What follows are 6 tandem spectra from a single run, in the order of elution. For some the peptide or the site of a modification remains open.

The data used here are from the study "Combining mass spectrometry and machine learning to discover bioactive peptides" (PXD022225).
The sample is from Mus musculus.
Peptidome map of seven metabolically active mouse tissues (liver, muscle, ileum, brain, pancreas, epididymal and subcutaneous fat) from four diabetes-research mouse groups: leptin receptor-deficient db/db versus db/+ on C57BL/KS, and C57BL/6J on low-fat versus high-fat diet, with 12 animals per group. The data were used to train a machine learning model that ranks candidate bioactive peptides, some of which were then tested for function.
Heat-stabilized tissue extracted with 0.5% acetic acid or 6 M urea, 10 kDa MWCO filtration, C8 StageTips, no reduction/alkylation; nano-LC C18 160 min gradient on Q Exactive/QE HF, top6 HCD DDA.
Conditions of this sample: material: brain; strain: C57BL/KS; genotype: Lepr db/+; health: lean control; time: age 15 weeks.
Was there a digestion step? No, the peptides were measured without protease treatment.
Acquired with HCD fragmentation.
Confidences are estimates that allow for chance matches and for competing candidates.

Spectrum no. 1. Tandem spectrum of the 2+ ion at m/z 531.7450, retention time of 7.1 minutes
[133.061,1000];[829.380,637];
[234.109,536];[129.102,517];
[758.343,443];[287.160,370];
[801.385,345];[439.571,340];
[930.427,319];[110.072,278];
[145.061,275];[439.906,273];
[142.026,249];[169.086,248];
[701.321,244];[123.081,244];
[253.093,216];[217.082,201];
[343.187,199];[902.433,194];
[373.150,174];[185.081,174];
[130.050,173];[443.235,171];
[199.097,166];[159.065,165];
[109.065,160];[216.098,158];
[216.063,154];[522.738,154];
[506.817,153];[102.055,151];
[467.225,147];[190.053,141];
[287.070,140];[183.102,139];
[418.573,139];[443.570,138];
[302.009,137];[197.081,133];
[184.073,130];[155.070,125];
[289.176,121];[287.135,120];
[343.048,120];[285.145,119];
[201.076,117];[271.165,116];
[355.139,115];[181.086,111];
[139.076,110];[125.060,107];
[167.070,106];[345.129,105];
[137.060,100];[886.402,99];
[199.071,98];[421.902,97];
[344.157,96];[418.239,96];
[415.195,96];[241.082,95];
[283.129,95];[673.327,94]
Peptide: (ac)-SERQSAGATN
Match probability: 0.95
Fragment assignments: 102.06 = a1; 130.05 = b1; 133.06 = y1; 216.10 = y2-H2O; 217.08 = y2-NH3; 234.11 = y2; 241.08 = b2-H2O; 287.14 = y3-H2O; 344.16 = y4-H2O; 415.20 = b3; 443.24 = internal RQSA; 467.23 = y9++; 522.74 = prec-H2O++; 673.33 = a6; 701.32 = b6; 758.34 = b7; 801.39 = a8; 829.38 = b8; 902.43 = a9; 930.43 = b9

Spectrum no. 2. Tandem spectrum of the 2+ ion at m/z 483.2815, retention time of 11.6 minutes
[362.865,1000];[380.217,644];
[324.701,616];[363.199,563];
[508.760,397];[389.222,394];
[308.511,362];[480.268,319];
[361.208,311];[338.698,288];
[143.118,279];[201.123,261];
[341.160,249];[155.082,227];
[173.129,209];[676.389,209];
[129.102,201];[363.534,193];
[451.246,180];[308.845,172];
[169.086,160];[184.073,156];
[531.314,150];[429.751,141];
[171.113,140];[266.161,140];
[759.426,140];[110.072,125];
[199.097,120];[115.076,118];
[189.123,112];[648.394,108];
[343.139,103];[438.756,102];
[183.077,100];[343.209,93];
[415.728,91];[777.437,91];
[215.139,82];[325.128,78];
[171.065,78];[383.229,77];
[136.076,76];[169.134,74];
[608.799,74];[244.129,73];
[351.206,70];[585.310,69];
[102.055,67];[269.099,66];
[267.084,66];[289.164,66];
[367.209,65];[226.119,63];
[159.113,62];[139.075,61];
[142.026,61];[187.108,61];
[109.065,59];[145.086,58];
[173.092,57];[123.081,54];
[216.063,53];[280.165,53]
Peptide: SVRHPVTVA
Match probability: 0.98
Fragment assignments: 110.07 = H immonium; 159.11 = a2; 171.11 = y2-H2O; 187.11 = b2; 189.12 = y2; 289.16 = b5++; 338.70 = b6++; 343.21 = b3; 380.22 = b7-H2O++; 389.22 = b7++; 429.75 = b8-H2O++; 438.76 = b8++; 480.27 = b4; 648.39 = a6; 676.39 = b6; 759.43 = b7-H2O; 777.44 = b7

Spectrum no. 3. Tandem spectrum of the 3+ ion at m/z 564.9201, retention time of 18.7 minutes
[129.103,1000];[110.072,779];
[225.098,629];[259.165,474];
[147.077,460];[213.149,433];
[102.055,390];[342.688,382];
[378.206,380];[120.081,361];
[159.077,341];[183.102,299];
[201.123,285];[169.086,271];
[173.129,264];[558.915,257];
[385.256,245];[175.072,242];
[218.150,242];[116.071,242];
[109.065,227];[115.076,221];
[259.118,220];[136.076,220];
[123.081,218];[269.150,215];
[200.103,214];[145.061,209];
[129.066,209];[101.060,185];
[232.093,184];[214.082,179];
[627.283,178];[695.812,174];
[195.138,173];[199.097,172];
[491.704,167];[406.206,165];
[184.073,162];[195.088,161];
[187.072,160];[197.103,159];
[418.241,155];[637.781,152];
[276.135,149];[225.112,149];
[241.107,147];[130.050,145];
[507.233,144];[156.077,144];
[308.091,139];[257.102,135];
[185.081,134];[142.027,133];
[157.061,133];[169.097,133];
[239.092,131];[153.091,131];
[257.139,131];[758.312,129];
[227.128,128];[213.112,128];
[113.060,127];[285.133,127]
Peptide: no confident match

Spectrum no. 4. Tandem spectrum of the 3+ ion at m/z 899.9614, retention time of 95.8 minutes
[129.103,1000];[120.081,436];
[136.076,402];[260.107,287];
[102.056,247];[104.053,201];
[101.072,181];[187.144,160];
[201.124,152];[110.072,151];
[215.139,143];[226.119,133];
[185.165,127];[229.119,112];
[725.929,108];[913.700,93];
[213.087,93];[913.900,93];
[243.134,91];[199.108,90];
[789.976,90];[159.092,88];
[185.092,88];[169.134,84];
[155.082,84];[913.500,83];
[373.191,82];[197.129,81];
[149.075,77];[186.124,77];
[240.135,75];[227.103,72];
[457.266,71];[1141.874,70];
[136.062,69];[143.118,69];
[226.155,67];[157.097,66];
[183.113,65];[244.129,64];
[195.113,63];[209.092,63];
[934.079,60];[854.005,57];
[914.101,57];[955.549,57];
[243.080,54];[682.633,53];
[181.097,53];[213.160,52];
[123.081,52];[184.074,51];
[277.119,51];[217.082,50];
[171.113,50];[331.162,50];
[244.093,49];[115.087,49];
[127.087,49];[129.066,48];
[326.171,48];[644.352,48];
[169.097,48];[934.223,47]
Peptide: none found

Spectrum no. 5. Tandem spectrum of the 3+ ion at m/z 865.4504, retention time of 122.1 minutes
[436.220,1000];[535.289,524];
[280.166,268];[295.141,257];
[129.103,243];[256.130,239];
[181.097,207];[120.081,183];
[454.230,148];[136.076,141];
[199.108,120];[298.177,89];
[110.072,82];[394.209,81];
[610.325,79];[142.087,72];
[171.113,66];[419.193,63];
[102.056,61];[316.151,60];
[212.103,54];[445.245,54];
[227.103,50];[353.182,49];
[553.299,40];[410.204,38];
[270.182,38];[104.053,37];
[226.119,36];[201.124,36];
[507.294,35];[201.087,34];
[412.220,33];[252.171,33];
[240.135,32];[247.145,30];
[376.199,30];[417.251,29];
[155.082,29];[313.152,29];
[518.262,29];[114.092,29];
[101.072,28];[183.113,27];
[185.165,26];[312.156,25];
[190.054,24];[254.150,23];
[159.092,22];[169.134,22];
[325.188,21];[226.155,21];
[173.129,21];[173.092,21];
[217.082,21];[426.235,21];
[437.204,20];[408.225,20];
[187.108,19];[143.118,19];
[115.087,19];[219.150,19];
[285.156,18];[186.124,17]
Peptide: unassigned

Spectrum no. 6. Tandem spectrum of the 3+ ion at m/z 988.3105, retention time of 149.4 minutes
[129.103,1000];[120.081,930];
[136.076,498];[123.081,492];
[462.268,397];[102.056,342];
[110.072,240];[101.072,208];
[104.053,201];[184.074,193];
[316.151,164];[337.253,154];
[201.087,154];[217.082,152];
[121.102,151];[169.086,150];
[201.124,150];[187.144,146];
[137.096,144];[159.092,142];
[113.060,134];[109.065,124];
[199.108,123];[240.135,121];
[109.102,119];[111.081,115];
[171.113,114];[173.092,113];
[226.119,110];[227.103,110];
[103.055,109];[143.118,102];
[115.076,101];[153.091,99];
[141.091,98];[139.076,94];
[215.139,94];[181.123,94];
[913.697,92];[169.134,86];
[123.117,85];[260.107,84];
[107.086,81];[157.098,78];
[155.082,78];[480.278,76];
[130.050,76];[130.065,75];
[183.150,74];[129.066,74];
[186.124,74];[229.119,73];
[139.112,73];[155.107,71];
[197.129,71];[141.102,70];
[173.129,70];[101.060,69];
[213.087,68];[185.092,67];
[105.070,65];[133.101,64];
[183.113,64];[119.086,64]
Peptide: unidentified